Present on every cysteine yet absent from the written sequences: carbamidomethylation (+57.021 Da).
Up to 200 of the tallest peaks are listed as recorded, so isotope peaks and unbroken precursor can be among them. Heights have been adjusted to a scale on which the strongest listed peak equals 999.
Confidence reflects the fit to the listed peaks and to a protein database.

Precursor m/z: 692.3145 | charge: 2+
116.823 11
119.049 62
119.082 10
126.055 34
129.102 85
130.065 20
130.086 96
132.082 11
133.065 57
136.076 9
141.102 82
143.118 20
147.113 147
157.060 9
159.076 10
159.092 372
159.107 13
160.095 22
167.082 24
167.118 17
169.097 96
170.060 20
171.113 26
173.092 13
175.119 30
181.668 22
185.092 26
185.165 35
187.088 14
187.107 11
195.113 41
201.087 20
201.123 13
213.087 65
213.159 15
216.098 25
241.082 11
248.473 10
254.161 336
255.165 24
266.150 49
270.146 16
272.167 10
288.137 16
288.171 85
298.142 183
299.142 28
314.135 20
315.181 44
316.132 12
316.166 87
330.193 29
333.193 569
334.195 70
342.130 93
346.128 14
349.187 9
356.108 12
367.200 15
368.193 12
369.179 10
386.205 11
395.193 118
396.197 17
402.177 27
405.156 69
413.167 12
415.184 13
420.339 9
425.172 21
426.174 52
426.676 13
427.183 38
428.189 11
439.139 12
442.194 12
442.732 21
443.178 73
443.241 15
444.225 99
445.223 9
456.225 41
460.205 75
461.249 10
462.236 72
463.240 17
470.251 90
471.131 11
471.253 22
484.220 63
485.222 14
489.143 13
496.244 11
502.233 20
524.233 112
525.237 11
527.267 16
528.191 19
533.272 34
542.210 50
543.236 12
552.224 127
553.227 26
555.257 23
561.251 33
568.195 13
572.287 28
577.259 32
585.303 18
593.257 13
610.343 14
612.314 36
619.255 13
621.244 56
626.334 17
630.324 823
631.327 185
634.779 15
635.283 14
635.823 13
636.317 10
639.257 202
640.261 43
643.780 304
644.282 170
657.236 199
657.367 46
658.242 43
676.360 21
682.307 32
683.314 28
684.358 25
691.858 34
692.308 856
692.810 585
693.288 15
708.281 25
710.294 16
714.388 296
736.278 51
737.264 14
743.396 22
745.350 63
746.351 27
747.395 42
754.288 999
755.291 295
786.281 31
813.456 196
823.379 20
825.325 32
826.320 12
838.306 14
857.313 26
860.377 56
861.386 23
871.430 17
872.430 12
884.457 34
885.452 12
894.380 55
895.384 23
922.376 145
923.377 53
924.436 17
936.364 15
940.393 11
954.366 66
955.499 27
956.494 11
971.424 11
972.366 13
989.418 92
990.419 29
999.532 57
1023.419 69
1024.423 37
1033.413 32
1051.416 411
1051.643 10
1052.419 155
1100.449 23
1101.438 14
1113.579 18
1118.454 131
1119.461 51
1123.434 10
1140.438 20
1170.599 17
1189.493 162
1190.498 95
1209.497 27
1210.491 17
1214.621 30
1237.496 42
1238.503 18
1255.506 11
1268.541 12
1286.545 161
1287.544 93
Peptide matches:
1) PPAEEDDPAEWK, 90%
Mods: none; Formula: C61H86N14O23; Calculated mass: 1382.5990 Da; Precursor error: +11.1 ppm; Matched intensity: 73%; Protein match: Adenosylhomocysteinase (ahcY, P9WGV3); Measured neutral mass: 1382.614 Da; Peptide ends: one end was not made by the enzyme
Ions assigned: y1 at 147.113, y2 at 333.193, y3 at 462.236, y4 at 533.272, y5 at 630.324, y6 at 745.350, y7 at 860.377, y8 at 989.418, y9 at 1118.454, y10 at 1189.493, y11 at 1286.545, y11++ at 643.780, b2 at 195.113, b3 at 266.150, b4 at 395.193, b5 at 524.233, b6 at 639.257, b7 at 754.288, b9 at 922.376, b10 at 1051.416, b11 at 1237.496, y1-H2O at 129.102, y1-NH3 at 130.086, y2-H2O at 315.181, y2-NH3 at 316.166, y3-H2O at 444.225, y5-H2O at 612.314, y8-H2O at 971.424, y9-H2O at 1100.449, y9-NH3 at 1101.438, y11-H2O at 1268.541, y11-H2O++ at 634.779, b6-H2O at 621.244, b7-H2O at 736.278, b10-H2O at 1033.413, a2 at 167.118, a4 at 367.200, a9 at 894.380, a10 at 1023.419, a11 at 1209.497, p++ at 692.308, PA-CO internal at 141.102, PA internal at 169.097, AE-CO internal at 173.092, DP-CO internal at 185.092, AE internal at 201.087, DP internal at 213.087, PAE internal at 298.142, DPAE internal at 413.167, PAEE internal at 427.183, PAEW internal at 484.220, EEDD internal at 489.143, PAEED internal at 542.210, PAEEDD internal at 657.236, Imm-W at 159.092, Imm-W 13C at 160.095, PAE internal 13C at 299.142, y2 13C at 334.195, b4 13C at 396.197, PAEE internal 13C at 428.189, y3 13C at 463.240, PAEW internal 13C at 485.222, b5 13C at 525.237, y5 13C at 631.327, y11-H2O++ 13C at 635.283, b6 13C at 640.261, y11++ 13C at 644.282, PAEEDD internal 13C at 658.242, p++ 13C at 692.810, y6 13C at 746.351, b7 13C at 755.291, y7 13C at 861.386, a9 13C at 895.384, b9 13C at 923.377, y8 13C at 990.419, a10 13C at 1024.423, b10 13C at 1052.419, y9 13C at 1119.461, y10 13C at 1190.498, a11 13C at 1210.491, b11 13C at 1238.503, y11 13C at 1287.544

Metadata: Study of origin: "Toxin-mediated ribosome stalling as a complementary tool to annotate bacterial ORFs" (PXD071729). The sample was sourced from Mycobacterium tuberculosis H37Rv. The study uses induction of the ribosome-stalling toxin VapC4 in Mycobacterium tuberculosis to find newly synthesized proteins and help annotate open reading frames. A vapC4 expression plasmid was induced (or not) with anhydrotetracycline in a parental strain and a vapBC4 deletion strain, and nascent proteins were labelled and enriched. Proteolysis: trypsin. The mass spectrometer was Orbitrap Eclipse.